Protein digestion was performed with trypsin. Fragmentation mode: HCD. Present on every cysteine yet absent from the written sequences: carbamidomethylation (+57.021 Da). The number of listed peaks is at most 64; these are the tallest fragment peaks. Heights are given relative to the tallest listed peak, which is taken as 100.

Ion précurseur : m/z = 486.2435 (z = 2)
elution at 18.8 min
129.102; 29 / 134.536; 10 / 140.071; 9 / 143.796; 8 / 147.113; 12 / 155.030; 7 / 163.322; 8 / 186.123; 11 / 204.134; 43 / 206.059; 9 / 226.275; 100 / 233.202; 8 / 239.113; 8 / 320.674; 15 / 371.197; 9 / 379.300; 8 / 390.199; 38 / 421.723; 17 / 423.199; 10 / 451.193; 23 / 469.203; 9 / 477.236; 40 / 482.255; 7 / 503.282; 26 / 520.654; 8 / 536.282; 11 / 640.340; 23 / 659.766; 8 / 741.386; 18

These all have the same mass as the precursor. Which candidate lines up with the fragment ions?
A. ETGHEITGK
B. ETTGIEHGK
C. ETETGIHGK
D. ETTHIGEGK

Choice D, ETTHIGEGK. Ion types: b and y; matched: 5 for A, 7 for B, 5 for C and 10 for D.

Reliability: almost certain, 99%
Ions assigned: [(129.10, "y1-H2O"), (147.11, "y1"), (186.12, "y2-H2O"), (204.13, "y2"), (239.11, "int(TH)"), (320.67, "y6++"), (371.20, "y7++"), (390.20, "y4"), (421.72, "y8++"), (451.19, "b4-H2O"), (469.20, "b4"), (477.24, "p-H2O++"), (503.28, "y5"), (640.34, "y6"), (741.39, "y7")]